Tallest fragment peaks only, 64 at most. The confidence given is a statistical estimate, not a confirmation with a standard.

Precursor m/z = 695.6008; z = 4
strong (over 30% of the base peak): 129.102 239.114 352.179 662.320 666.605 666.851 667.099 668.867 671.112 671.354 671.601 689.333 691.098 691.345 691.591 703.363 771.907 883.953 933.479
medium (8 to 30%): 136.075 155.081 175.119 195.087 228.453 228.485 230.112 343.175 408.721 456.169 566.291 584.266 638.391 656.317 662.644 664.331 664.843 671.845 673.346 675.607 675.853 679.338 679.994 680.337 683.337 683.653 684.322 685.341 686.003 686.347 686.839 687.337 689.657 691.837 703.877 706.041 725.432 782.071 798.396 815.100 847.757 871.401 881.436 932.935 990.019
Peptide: HTVVEHLVSHHS(ph)PQRTESPGIPVR
How sure: 85%
Mods: phosphorylation on S12; Monoisotopic mass: 2778.3715 Da; Precursor mass error: +0.9 ppm; Intensity explained: 45%; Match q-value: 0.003; Protein match: Zinc finger protein 362 (ZNF362, Q5T0B9); Protein positions: 393-416; Order not shown by the fragments: V3-E5, S9-S12, P13-E17, P19-V23
Annotation: precursor-NH3++++ at 691.345; y12++ at 668.867; precursor-NH3++++ iso1 at 691.591; precursor-H2O++++ at 691.098; b2 at 239.114; precursor-H3PO4++++ at 671.112; y17-H3PO4++ at 933.479; b6++ at 352.179; y14-H3PO4++ at 771.907; y16-H3PO4++ at 883.953; y1 at 175.119; b5 at 566.291; precursor-NH3++++ iso2 at 691.837; b7++ at 408.721; y22+++ at 847.757; b12-H3PO4++ at 673.346; b6-H2O++ at 343.175; y23+++ at 881.436; b6-H2O at 685.341; y18-H3PO4++ at 990.019; y16++ at 932.935; y7 at 725.432; PG internal at 155.081; y6 at 638.391

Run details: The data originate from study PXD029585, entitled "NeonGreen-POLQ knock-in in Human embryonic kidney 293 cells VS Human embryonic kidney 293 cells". In terms of species, the sample is from Homo sapiens. Sample conditions: strain: HEK-293T; material: nuclear extract; extract: mNeonGreen-Trap immunoprecipitation. The proteins had been digested by trypsin. MS2 spectra: HCD, acquired on Orbitrap Exploris 480.